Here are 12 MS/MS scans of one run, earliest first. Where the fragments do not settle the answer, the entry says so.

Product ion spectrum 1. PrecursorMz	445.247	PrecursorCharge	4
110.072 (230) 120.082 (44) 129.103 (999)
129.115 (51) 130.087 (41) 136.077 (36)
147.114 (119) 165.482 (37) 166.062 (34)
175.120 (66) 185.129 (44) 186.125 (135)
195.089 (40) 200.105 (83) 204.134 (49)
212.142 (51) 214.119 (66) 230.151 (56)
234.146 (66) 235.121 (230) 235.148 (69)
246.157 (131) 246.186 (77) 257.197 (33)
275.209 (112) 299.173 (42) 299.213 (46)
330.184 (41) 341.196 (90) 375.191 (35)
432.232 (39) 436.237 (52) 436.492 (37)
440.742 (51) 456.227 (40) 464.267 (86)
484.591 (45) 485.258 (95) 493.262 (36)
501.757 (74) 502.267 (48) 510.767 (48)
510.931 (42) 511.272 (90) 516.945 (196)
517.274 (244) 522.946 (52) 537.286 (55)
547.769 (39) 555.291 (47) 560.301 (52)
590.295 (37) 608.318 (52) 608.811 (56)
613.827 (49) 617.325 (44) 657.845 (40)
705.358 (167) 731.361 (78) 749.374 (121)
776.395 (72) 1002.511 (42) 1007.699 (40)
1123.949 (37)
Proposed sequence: unidentified

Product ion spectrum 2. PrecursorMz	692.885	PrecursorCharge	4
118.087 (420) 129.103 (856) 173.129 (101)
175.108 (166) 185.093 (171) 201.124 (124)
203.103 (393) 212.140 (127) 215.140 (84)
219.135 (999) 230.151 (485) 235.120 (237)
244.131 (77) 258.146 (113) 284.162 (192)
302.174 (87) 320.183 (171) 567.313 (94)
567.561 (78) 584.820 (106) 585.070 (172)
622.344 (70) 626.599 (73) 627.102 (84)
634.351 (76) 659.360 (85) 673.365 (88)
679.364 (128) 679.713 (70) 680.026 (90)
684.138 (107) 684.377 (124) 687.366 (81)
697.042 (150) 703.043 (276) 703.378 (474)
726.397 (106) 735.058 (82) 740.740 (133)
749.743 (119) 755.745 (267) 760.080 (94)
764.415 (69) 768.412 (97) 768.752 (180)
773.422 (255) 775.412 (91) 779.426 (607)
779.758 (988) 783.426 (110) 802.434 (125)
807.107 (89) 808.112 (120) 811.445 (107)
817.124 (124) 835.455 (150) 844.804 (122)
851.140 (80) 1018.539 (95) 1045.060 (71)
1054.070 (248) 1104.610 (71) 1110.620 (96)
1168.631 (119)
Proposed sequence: TKPHVNVGTIGHVDHGKTTLTAAITTV
Match probability: 90%
Backbone bonds with an ion: 6 of 26 | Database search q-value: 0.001 | Protein match: Elongation factor Tu (tuf, A0A1M6M036) | Specificity: one end was not made by the enzyme
Peak labels: 118.087 y1; 219.135 y2; 320.183 y3; 230.151 b2; 755.745 b22+++; 1168.631 b23++; 779.426 b23+++; 817.124 b24+++; 201.124 y2-H2O; 302.174 y3-H2O; 212.140 b2-H2O; 659.360 b6-H2O; 244.131 internal TAA; 258.146 internal VGT; 779.758 b23+++ 13C

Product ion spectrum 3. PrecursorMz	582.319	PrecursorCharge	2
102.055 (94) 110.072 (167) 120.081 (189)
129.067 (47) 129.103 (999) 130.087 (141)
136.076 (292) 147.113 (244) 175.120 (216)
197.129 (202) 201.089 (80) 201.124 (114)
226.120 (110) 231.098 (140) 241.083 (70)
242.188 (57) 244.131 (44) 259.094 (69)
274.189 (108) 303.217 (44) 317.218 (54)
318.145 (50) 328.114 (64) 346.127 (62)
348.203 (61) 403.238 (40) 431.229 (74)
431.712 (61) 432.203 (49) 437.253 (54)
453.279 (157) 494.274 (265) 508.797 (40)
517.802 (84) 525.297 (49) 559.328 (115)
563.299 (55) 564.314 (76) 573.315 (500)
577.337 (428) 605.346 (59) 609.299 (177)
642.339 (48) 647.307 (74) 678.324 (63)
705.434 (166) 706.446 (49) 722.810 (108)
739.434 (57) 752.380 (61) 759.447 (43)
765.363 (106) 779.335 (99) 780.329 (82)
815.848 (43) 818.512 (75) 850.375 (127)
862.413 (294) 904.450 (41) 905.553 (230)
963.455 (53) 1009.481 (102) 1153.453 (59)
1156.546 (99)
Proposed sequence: EESLKPYGIK
Match probability: 99%
Backbone bonds with an ion: 8 of 9 | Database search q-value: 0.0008 | Protein match: Acetolactate synthase small subunit (SAMN02745219_01103, A0A1M6E5A2) | Specificity: one end was not made by the enzyme
Peak labels: 147.113 y1; 317.218 y3; 577.337 y5; 705.434 y6; 818.512 y7; 905.553 y8; 453.279 y8++; 517.802 y9++; 259.094 b2; 346.127 b3; 904.450 b8; 129.103 y1-H2O; 130.087 y1-NH3; 242.188 y2-H2O; 508.797 y9-H2O++; 241.083 b2-H2O; 328.114 b3-H2O; 102.055 a1; 231.098 a2; 573.315 precursor-H2O++; 318.145 internal PYG; 431.229 internal PYGI; 136.076 imm. Y

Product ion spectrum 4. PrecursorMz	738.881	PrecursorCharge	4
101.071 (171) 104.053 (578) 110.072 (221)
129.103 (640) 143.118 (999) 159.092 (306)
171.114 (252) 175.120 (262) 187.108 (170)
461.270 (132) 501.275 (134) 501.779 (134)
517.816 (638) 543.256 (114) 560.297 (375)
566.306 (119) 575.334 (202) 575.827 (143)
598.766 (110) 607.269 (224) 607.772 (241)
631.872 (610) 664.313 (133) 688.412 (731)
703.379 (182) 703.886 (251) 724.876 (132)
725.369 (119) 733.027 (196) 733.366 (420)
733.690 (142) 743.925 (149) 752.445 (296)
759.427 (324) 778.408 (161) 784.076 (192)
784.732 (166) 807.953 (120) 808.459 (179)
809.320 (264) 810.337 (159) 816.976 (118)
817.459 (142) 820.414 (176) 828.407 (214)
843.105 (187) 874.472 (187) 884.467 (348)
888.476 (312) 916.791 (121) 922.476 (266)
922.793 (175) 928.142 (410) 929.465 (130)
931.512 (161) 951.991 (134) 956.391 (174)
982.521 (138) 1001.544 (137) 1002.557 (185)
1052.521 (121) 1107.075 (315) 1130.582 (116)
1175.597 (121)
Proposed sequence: GLMTTVHSYTNDQ[Deamidated]QILDLPHKDLRR
Match probability: 85%
Lower-ranked matches: GLMTTVHSYTNDQQ[Deamidated]ILDLPHKDLRR 5%
The doubt is over which residue is modified.
Backbone bonds with an ion: 14 of 24 | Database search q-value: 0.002
Peak labels for the first candidate: 175.120 y1; 461.270 y7++; 517.816 y8++; 575.334 y9++; 631.872 y10++; 688.412 y11++; 752.445 y12++; 816.976 y13++; 874.472 y14++; 931.512 y15++; 1107.075 y18++; 1175.597 y19++; 784.076 y19+++; 884.467 y22+++; 928.142 y23+++; 171.114 b2; 743.925 y12-NH3++; 807.953 y13-H2O++; 808.459 y13-NH3++; 922.476 y15-H2O++; 143.118 a2; 101.071 imm. Q; 104.053 imm. M; 110.072 imm. H

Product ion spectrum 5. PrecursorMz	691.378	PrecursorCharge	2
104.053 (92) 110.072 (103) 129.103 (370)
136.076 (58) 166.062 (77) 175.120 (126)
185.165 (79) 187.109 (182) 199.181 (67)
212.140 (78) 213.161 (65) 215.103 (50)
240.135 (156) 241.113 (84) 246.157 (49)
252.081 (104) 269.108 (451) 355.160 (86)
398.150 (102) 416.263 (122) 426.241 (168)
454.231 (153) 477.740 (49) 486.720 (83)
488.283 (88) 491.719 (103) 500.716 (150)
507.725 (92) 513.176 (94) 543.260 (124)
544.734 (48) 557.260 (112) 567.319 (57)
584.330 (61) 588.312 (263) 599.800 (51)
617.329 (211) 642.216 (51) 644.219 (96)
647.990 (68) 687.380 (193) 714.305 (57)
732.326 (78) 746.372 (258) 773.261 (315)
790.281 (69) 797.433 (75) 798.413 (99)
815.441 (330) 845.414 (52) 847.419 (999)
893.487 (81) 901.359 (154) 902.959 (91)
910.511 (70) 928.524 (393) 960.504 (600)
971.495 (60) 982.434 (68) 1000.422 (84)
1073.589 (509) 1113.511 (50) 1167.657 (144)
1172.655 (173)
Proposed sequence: DVGT[Dehydrated]VIQVGDGIAR
Match probability: 85%
Backbone bonds with an ion: 9 of 13 | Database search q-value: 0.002
Peak labels: 175.120 y1; 246.157 y2; 416.263 y4; 588.312 y6; 687.380 y7; 815.441 y8; 928.524 y9; 1167.657 y12; 584.330 y12++; 215.103 b2; 355.160 b4; 454.231 b5; 567.319 b6; 797.433 y8-H2O; 798.413 y8-NH3; 910.511 y9-H2O; 187.109 a2; 240.135 internal VGT[Dehydrated]

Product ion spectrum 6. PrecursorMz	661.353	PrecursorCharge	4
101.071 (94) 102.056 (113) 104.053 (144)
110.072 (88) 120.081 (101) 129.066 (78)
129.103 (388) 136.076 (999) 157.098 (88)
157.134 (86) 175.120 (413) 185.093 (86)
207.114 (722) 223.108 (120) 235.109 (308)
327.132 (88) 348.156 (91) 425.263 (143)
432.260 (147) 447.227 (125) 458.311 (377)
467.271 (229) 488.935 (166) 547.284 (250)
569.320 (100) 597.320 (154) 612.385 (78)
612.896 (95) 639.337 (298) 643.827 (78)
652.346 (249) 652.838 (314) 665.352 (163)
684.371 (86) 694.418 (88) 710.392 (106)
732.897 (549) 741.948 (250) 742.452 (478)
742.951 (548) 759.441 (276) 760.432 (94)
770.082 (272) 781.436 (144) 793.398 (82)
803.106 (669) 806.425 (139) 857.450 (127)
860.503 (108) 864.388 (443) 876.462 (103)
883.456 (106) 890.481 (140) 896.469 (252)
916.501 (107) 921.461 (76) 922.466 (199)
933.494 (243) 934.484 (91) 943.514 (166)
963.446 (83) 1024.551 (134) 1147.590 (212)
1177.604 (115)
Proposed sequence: AYVTRVGEGPFPTELKDALGDHIR at M+1
Match probability: 99%
Backbone bonds with an ion: 16 of 23 | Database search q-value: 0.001 | Protein match: Adenylosuccinate synthetase (purA, A0A1M6D4E7)
Peak labels: 175.120 y1; 425.263 y3; 597.320 y5; 710.392 y6; 781.436 y7; 896.469 y8; 1024.551 y9; 569.320 y10++; 684.371 y12++; 732.897 y13++; 488.935 y13+++; 806.425 y14++; 883.456 y16++; 770.082 y21+++; 803.106 y22+++; 857.450 y23+++; 235.109 b2; 876.462 b8; 933.494 b9; 1177.604 b11; 922.466 b17-NH3++; 207.114 a2; 129.103 internal VG-CO; 157.098 internal VG; 102.056 imm. E; 110.072 imm. H; 120.081 imm. F; 136.076 imm. Y

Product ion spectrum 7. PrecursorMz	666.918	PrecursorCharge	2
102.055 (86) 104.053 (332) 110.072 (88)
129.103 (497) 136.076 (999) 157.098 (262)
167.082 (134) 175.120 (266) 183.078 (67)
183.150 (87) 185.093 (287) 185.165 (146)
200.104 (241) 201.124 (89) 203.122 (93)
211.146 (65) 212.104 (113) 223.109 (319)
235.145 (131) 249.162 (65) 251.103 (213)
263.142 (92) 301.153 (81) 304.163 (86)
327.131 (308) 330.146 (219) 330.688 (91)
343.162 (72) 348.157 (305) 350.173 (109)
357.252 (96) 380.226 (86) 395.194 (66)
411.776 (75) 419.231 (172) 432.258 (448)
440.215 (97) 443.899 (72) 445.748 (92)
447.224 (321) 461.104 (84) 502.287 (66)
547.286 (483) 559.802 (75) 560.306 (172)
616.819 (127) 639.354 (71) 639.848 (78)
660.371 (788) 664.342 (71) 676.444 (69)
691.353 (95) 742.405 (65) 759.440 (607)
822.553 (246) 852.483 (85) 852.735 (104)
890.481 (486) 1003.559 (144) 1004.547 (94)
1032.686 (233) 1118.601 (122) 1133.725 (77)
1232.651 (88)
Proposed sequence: AQTPLPVIGVPIK
Match probability: 45%
Peak labels: 357.252 y3; 822.553 y8; 411.776 y8++; 1032.686 y10; 1133.725 y11; 200.104 b2; 301.153 b3; 129.103 y1-H2O; 183.078 b2-NH3

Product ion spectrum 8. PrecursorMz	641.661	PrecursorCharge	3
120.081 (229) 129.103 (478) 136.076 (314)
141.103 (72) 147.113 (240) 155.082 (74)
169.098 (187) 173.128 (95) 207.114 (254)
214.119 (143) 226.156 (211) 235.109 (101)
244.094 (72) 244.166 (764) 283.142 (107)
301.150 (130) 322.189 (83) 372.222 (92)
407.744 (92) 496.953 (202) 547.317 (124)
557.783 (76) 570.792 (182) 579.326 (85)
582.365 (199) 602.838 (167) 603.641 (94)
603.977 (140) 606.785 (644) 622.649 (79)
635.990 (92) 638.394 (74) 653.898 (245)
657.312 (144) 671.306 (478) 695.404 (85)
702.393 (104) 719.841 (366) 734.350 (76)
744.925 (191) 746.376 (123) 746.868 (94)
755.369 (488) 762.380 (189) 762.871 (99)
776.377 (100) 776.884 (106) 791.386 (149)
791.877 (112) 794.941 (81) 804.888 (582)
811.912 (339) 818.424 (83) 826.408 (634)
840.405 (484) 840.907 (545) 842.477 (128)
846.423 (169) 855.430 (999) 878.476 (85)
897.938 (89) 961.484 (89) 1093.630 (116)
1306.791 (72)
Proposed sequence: GGVSIAYLQIGDEPIGAPK plus a calcium ion in place of two protons (+37.947 Da), site not determined
Match probability: 40%
Peak labels: 147.113 y1; 244.166 y2; 372.222 y4; 582.365 y6; 719.841 y13++; 755.369 y14++; 811.912 y15++; 855.430 y16++; 603.641 y17+++; 622.649 y18+++; 214.119 b3; 301.150 b4; 129.103 y1-H2O; 226.156 y2-H2O; 846.423 y16-H2O++; 283.142 b4-H2O; 635.990 precursor-NH3+++; 136.076 imm. Y; 603.977 y17+++ 13C

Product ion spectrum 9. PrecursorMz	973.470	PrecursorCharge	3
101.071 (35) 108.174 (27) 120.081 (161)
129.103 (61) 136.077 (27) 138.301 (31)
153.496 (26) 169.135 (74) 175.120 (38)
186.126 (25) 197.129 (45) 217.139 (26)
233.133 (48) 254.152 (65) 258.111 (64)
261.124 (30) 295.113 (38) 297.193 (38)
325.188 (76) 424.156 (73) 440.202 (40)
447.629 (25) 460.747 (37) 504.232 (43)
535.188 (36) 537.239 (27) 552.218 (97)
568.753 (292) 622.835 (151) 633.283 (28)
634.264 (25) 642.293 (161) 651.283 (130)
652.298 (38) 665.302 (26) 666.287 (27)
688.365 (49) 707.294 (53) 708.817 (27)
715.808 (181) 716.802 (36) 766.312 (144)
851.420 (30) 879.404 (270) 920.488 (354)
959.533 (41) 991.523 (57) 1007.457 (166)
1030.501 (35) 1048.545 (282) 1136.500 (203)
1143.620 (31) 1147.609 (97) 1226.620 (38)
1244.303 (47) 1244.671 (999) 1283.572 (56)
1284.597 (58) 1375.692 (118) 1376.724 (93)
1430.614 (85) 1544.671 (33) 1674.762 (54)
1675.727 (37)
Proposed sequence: HADNNVDIQEFM[Oxidation]IMPVGAPNFAEALR at M+3
Match probability: 55%
Lower-ranked matches: HADNNVDIQEFM[Oxidation]IMPVGAPN[Deamidated]FAEALR at M+2 35%
A deamidated peptide is hard to tell from a heavier isotope of the unmodified one.
Protein match: Enolase (eno, A0A6N7IQC0)
Peak labels for the first candidate: 175.120 y1; 552.218 b5; 651.283 b6; 766.312 b7; 879.404 b8; 440.202 b8++; 1007.457 b9; 504.232 b9++; 1136.500 b10; 568.753 b10++; 1283.572 b11; 642.293 b11++; 1430.614 b12; 715.808 b12++; 535.188 b5-NH3; 633.283 b6-H2O; 634.264 b6-NH3; 707.294 b12-NH3++; 254.152 internal PVG; 325.188 internal PVGA; 424.156 internal EFM[Oxidation]; 537.239 internal EFM[Oxidation]I; 101.071 imm. Q; 120.081 imm. F

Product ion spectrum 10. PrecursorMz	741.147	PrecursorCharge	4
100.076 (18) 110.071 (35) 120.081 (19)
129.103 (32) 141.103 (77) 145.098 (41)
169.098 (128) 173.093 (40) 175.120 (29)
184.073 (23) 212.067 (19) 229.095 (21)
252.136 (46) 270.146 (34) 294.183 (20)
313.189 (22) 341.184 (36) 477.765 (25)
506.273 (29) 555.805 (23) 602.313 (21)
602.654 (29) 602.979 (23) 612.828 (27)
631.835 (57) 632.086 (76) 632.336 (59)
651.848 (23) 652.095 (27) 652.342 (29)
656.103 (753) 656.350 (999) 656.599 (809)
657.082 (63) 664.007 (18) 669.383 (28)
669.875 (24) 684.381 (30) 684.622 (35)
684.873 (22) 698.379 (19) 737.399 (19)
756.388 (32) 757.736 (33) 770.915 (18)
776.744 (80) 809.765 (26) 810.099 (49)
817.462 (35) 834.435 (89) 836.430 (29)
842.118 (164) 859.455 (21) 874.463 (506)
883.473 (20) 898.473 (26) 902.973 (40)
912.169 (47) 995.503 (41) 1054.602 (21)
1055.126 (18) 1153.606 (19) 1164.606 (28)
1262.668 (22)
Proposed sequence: ATPAPPVGPALGQHGVNIMAFVKE[Methyl]FNER
Match probability: 30%
Lower-ranked matches: ATPAPPVGPALGQHGVNIMAFVKEFNE[Methyl]R 30%; ATPAPPVGPALGQHGVNIMAFVK[Methyl]EFNER 25%
The doubt is over which residue is modified.
Peak labels for the first candidate: 175.120 y1; 836.430 y6; 1153.606 y9; 756.388 y12++; 834.435 y14++; 902.973 y15++; 602.313 y15+++; 995.503 y17++; 664.007 y17+++; 757.736 y20+++; 1164.606 y21++; 776.744 y21+++; 809.765 y22+++; 1262.668 y23++; 842.118 y23+++; 874.463 y24+++; 173.093 b2; 270.146 b3; 341.184 b4; 252.136 b3-H2O; 145.098 a2; 313.189 a4; 294.183 internal PPV; 110.071 imm. H; 120.081 imm. F; 810.099 y22+++ 13C

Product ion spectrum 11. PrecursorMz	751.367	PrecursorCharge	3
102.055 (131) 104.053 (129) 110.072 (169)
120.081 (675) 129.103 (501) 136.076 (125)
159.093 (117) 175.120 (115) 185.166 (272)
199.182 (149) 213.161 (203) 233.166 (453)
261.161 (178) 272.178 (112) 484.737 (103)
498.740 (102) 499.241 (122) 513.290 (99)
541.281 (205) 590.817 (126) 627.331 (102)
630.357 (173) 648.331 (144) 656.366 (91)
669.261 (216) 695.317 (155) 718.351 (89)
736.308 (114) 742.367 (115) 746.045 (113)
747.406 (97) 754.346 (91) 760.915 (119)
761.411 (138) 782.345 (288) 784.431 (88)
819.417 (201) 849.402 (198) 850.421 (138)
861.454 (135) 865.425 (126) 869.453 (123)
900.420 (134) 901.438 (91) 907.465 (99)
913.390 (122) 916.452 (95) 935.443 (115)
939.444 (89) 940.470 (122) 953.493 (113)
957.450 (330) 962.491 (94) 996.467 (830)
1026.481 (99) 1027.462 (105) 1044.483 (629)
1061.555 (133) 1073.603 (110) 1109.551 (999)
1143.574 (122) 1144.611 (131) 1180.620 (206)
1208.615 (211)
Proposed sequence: FLMDRGFELVSGGTDNHLML
Match probability: 90%
Backbone bonds with an ion: 8 of 19 | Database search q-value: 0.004 | Protein match: Serine hydroxymethyltransferase (glyA, A0A1M6HMU9) | Specificity: one end was not made by the enzyme
Peak labels: 513.290 y4; 627.331 y5; 742.367 y6; 957.450 y9; 1044.483 y10; 261.161 b2; 996.467 b8; 498.740 b8++; 1109.551 b9; 1208.615 b10; 648.331 b11++; 939.444 y9-H2O; 1026.481 y10-H2O; 1027.462 y10-NH3; 233.166 a2; 1180.620 a10; 185.166 internal LV-CO; 213.161 internal LV; 102.055 imm. E; 104.053 imm. M; 110.072 imm. H; 120.081 imm. F; 499.241 b8++ 13C

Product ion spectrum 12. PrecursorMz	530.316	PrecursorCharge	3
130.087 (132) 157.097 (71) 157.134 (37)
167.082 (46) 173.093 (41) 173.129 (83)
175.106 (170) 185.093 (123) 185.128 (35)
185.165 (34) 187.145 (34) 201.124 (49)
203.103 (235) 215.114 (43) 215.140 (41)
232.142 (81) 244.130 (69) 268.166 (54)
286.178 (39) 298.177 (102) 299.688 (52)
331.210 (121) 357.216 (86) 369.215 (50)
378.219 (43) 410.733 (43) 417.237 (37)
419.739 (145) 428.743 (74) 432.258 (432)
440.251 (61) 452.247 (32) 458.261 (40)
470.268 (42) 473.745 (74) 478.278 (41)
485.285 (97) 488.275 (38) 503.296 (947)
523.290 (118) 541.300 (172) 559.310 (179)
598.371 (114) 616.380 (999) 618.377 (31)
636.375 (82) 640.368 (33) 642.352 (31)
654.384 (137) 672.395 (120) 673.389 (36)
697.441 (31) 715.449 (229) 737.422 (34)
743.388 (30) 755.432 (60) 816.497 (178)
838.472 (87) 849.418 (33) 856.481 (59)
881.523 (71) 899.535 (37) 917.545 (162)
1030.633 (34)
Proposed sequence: TTLTAAITTVLAT[Formyl]VGK
Match probability: 40%
Peak labels: 503.296 y5; 616.380 y6; 715.449 y7; 816.497 y8; 917.545 y9; 1030.633 y10; 203.103 b2; 417.237 b4; 488.275 b5; 559.310 b6; 672.395 b7; 130.087 y1-NH3; 286.178 y3-NH3; 485.285 y5-H2O; 598.371 y6-H2O; 299.688 y6-H2O++; 697.441 y7-H2O; 899.535 y9-H2O; 185.093 b2-H2O; 298.177 b3-H2O; 470.268 b5-H2O; 541.300 b6-H2O; 654.384 b7-H2O; 755.432 b8-H2O; 856.481 b9-H2O; 175.106 a2; 244.130 internal TAA; 357.216 internal LTAA

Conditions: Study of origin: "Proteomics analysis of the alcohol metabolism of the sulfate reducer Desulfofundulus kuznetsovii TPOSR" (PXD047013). Sample organism: Desulfofundulus sp. TPOSR. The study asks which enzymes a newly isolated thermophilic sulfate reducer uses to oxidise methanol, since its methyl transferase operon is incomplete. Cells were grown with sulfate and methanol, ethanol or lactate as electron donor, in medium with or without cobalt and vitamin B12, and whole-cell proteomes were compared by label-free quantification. Conditions of this sample: strain: TPOSR (DSM 110707); genome: GCF_011393055.1; material: cells; treatment: lactate (20 mM) as electron donor; time: mid-exponential phase. Protein cleavage by trypsin. Acquisition details: instrument Orbitrap Exploris 480, fragmentation HCD.